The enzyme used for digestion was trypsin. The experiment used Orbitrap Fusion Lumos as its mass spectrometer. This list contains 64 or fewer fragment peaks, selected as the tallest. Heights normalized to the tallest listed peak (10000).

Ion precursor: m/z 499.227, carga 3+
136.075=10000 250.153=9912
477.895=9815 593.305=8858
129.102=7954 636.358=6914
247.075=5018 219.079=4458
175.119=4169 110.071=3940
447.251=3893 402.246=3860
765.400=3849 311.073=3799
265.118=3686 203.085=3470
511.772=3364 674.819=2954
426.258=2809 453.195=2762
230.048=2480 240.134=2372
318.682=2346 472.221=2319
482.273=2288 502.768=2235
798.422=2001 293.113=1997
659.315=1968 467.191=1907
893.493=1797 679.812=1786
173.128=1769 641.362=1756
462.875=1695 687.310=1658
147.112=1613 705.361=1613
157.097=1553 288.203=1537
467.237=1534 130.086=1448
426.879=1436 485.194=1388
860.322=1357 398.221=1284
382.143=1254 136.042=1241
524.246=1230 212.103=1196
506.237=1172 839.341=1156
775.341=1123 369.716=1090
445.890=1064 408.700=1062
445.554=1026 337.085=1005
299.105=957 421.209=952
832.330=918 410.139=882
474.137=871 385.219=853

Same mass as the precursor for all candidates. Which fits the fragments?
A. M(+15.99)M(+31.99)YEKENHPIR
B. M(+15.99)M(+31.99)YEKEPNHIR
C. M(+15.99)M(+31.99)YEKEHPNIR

(C)

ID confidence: 0.90
Ion assignments: imm. H at 110.071, imm. Y at 136.075, y1 at 175.119, internal-PN at 212.103, b2-CH4SO at 247.075, y4^2 at 250.153, internal-YE-CO at 265.118, y2 at 288.203, internal-YE at 293.113, b2 at 311.073, y5^2 at 318.682, y3-NH3 at 385.219, y3 at 402.246, b3-CH4SO at 410.139, internal-YEK at 421.209, y7^2 at 447.251, b3 at 474.137, p-CH4SO^3 at 477.895, y4-NH3 at 482.273, y8-H2O^2 at 502.768, y8^2 at 511.772, internal-EKEH at 524.246, y9^2 at 593.305, y5 at 636.358, y10^2 at 674.819, y6 at 765.400, b6 at 860.322, y7 at 893.493